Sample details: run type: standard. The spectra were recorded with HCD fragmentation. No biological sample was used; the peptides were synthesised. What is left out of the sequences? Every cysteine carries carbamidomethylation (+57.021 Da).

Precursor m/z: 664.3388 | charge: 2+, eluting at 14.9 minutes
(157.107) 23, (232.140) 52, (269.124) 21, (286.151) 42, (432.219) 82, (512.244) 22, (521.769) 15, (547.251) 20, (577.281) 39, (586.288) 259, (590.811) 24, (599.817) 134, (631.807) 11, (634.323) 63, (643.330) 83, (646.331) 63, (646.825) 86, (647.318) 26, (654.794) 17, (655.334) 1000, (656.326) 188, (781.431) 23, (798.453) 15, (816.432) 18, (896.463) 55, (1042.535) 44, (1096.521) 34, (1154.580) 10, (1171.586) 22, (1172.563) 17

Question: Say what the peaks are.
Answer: 232.140: y2 +GR, 432.219: y4 +AE, 547.251: y5 +D, 816.432: y7 +LR, 1042.535: y9 +PE, 521.769: y9²⁺, 599.817: y10²⁺ +R, 286.151: b2 +ER, 512.244: b4 +PE, 781.431: b6 +LR, 896.463: b7 +D, 1096.521: b9 +AE, 577.281: b10²⁺ +G, 157.107: y1-H2O, 590.811: y10-H2O²⁺, 269.124: b2-NH3, 655.334: prec-H2O²⁺

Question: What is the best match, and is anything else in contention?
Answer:
1) ERPELRDAEGR (almost certain, 99%)

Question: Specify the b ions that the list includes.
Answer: b2, b4, b6, b7, b9 and b10.

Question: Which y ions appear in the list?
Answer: y2, y4, y5, y7, y9 and y10.

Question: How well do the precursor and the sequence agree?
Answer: -0.7 ppm, based on a calculated m/z of 664.3393.

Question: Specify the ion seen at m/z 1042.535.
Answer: It is y9 at m/z 1042.535: the last 9 residues (PELRDAEGR), charge 1+.